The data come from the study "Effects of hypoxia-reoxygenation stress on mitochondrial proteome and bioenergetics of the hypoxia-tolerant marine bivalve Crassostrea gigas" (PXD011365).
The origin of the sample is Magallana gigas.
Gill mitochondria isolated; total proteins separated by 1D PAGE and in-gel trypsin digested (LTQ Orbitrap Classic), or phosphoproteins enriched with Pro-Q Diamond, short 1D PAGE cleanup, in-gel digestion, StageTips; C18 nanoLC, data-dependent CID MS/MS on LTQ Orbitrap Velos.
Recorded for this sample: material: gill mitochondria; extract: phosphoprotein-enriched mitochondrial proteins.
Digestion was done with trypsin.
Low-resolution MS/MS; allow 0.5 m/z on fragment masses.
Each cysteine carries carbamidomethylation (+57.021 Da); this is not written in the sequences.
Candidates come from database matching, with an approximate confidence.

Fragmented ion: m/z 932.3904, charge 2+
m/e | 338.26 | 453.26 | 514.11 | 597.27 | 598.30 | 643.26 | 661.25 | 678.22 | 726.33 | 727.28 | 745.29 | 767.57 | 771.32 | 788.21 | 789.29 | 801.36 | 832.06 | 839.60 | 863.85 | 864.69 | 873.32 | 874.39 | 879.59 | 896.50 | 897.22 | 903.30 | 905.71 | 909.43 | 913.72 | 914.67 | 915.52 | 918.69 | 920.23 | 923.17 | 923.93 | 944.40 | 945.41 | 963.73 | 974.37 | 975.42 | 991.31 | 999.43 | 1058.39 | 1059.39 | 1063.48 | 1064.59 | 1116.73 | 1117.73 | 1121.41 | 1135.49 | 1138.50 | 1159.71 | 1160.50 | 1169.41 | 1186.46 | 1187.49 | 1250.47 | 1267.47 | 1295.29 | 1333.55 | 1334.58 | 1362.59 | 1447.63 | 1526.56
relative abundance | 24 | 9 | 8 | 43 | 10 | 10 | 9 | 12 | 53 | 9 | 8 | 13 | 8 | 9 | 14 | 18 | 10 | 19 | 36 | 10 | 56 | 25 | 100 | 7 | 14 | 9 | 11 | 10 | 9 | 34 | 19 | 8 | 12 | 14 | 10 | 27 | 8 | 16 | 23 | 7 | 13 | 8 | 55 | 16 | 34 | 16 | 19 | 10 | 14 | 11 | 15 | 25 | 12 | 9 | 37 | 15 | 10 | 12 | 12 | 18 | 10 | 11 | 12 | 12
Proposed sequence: GETENFQNAFEGSDYR
How sure: 99%
Runners-up: none
PTMs: none
Formula: C79H110N22O31
Calculated monoisotopic mass: 1862.7707 Da
Error: -2.4 ppm
Matched intensity: 54%
Bonds covered: 11 of 15
Precursor neutral mass: 1862.766 Da
Residues the ladder does not order: G1-E2, T3-E4, G12-S13, Y15-R16
Labelled peaks:
873.32 → y7
1058.39 → y9
726.33 → y6
597.27 → y5
1186.46 → y10
944.40 → y8
874.39 → y7 isotope
338.26 → y2
974.37 → b9-NH3
839.60 → y14^2+
1333.55 → y11
1059.39 → y9 isotope
1187.49 → y10 isotope
1138.50 → b10
1121.41 → b10-NH3
789.29 → b7-NH3
991.31 → b9
920.23 → b8
1447.63 → y12
1267.47 → b11
1526.56 → b14
678.22 → b6
1250.47 → b11-NH3
598.30 → y5 isotope
1334.58 → y11 isotope
903.30 → b8-NH3
453.26 → y3
661.25 → b6-NH3
727.28 → y6 isotope
788.21 → b7-H2O
514.11 → b5-NH3
945.41 → y8 isotope
975.42 → b9-NH3 isotope